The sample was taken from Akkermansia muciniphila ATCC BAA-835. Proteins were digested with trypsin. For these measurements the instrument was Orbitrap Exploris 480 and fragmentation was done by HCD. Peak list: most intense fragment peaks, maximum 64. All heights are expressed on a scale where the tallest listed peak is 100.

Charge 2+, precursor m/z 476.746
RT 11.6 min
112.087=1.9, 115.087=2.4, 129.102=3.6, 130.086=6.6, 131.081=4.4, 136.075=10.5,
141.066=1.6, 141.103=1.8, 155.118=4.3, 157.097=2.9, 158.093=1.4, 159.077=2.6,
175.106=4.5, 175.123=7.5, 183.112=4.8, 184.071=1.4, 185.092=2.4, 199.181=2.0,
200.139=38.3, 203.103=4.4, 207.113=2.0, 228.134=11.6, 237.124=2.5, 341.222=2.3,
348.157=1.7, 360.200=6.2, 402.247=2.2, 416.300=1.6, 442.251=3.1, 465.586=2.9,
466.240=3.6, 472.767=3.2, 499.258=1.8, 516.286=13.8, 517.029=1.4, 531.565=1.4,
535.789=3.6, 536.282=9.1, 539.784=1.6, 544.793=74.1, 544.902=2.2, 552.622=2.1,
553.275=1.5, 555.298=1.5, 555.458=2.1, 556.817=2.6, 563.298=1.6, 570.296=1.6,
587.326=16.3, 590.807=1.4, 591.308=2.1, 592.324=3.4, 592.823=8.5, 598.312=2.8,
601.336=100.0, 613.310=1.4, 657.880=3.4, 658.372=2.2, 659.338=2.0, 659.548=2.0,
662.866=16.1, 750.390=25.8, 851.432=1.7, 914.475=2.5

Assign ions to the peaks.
{"y_3 +INR": 402.25, "y_4 +N": 516.29, "y_5 +A": 587.33, "y_6 +Y": 750.39, "y_7 +T": 851.43, "b_2 +TT": 203.10, "y_1-NH3": 158.09, "y_4-NH3": 499.26, "y_5-NH3": 570.30, "b_2-H2O": 185.09, "b_3-H2O": 348.16, "a_2": 175.11, "imm(R-NH3)": 112.09, "imm(Y)": 136.08}

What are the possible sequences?
TTYANINR
Assignment confidence: high, 99%